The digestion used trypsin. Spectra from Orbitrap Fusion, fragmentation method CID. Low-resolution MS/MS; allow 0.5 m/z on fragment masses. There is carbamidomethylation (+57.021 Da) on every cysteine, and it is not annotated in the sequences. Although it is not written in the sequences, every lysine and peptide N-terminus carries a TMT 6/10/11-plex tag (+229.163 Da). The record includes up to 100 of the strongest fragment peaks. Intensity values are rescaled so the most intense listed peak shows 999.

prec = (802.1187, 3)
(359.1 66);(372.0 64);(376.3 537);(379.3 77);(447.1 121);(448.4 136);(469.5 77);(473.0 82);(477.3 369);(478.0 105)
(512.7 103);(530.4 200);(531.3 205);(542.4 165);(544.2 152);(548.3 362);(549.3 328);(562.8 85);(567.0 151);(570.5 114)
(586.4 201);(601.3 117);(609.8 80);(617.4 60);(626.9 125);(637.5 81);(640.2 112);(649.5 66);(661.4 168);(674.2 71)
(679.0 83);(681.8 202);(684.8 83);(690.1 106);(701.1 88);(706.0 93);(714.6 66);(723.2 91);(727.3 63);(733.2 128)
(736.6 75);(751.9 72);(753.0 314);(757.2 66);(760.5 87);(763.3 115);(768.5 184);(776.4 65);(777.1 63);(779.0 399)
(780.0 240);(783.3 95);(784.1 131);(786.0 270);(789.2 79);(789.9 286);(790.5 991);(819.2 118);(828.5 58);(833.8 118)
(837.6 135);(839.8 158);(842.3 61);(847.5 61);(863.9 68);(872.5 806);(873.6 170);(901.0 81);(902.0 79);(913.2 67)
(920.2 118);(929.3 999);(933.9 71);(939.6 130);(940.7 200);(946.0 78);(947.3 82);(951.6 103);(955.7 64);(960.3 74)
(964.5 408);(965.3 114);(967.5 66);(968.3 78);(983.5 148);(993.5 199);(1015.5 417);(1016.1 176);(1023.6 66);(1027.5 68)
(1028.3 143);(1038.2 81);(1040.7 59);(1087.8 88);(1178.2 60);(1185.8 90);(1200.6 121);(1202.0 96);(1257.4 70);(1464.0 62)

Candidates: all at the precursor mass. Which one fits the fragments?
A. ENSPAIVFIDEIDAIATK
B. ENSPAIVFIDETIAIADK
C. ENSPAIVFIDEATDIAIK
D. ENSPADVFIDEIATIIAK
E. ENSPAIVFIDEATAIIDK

It's A: ENSPAIVFIDEIDAIATK. In terms of matched b and y ions, the counts are 13 for A, 10 for B, 9 for C, 7 for D and 9 for E.

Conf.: very strong
Interpreted peaks: 376.3 [y1+], 477.3 [y2+], 530.4 [y3-H2O+], 548.3 [y3+], 649.5 [b10-H2O++], 661.4 [y4+], 723.2 [b11++], 733.2 [y11++], 847.5 [y6+], 872.5 [b14++], 920.2 [b15-H2O++], 929.3 [b15++], 955.7 [b16-H2O++], 964.5 [b16++], 1015.5 [b17++], 1023.6 [y17++]